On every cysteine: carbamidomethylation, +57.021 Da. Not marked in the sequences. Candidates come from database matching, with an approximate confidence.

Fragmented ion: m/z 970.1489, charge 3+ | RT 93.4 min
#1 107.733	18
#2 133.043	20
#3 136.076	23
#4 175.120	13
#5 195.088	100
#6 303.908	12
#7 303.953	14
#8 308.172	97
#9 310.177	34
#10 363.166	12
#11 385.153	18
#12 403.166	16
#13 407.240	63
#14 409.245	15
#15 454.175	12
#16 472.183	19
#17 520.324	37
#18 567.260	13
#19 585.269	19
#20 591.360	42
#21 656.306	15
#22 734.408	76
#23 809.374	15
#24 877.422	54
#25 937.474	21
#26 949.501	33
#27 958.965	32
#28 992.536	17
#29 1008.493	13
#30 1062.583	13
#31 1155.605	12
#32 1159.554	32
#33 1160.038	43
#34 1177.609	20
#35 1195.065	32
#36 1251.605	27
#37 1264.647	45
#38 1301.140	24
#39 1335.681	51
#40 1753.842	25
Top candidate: GHIVLAGMNVYPSEFENIKEEYNVR [probable, 90%]
Modifications: none | Calculated mass: 2907.4225 Da | Error: +0.8 ppm | Cleavages seen: 11 of 24 | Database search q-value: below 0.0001 | Stretches of unproven order: G1-H2, G7-N9, P12-I18, E20-V24
Peak identities: y1 = 175.120; y6 = 809.374; y7 = 937.474; y14 = 1753.842; y14++ = 877.422; y15++ = 958.965; y16++ = 1008.493; y19++ = 1159.554; y20++ = 1195.065; y21++ = 1251.605; y22++ = 1301.140; b2 = 195.088; b3 = 308.172; b4 = 407.240; b5 = 520.324; b6 = 591.360; b10 = 992.536; b11 = 1155.605; immonium Y = 136.076

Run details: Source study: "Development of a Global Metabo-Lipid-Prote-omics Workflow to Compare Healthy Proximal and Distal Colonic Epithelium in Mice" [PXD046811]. Sample source (organism): Mus musculus. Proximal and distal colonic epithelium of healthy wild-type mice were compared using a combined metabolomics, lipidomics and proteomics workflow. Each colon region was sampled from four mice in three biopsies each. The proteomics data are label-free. Sample details: genotype: wild type; health: healthy. Digestion protease: trypsin. Instrument: Q Exactive HF-X; fragmentation: HCD.